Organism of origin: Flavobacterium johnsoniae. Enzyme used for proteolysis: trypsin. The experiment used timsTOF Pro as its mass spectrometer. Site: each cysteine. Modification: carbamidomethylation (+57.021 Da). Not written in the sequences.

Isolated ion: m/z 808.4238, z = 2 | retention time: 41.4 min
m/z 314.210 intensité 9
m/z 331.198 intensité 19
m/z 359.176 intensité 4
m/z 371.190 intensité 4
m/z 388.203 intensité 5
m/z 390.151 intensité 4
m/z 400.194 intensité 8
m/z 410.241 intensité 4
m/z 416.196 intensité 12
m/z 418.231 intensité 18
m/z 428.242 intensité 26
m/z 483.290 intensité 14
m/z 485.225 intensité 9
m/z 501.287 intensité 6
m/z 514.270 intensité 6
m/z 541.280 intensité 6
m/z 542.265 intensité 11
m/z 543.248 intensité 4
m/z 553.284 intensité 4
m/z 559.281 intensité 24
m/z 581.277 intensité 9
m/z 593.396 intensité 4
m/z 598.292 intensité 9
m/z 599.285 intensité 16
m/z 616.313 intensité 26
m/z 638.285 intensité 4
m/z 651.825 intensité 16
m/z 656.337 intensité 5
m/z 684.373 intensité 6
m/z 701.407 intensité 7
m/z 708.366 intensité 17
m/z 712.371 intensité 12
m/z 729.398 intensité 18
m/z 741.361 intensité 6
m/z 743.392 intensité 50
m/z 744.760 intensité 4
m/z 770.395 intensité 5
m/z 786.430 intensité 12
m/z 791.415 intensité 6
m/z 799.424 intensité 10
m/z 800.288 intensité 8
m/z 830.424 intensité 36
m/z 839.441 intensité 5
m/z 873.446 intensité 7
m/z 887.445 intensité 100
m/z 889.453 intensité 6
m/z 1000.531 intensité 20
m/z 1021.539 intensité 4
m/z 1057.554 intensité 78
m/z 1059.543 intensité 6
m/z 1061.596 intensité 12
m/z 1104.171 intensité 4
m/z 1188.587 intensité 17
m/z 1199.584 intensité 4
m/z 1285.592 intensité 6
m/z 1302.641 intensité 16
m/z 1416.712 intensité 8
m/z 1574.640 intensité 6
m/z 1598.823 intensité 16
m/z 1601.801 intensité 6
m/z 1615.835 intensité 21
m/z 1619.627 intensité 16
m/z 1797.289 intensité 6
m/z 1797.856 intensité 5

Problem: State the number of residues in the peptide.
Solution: Length: 16 residues.

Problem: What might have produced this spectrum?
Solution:
1) SIINMGIGSPDLSPSK (confidence 0.99)

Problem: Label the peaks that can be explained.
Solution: 331.198 is y_3 +PSK | 418.231 is y_4 +S | 743.392 is y_7 +PDL | 830.424 is y_8 +S | 887.445 is y_9 +G | 1000.531 is y_10 +I | 1057.554 is y_11 +G | 1188.587 is y_12 +M | 1302.641 is y_13 +N | 651.825 is y_13^2+ | 708.366 is y_14^2+ +I | 314.210 is b_3 +SII | 428.242 is b_4 +N | 559.281 is b_5 +M | 616.313 is b_6 +G | 729.398 is b_7 +I | 786.430 is b_8 +G | 873.446 is b_9 +S | 1285.592 is y_13-17 | 410.241 is b_4-18 | 541.280 is b_5-18 | 542.265 is b_5-17 | 598.292 is b_6-18 | 599.285 is b_6-17 | 712.371 is b_7-17 | 701.407 is a_7 | 799.424 is precursor-18^2+ | 1615.835 is precursor | 359.176 is int. INM | 416.196 is int. INMG

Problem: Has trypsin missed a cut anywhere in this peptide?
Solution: Count: 0.

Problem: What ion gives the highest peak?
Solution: The ion observed at m/z 887.445 is y_9. It represents the last 9 residues (GSPDLSPSK), charge 1+.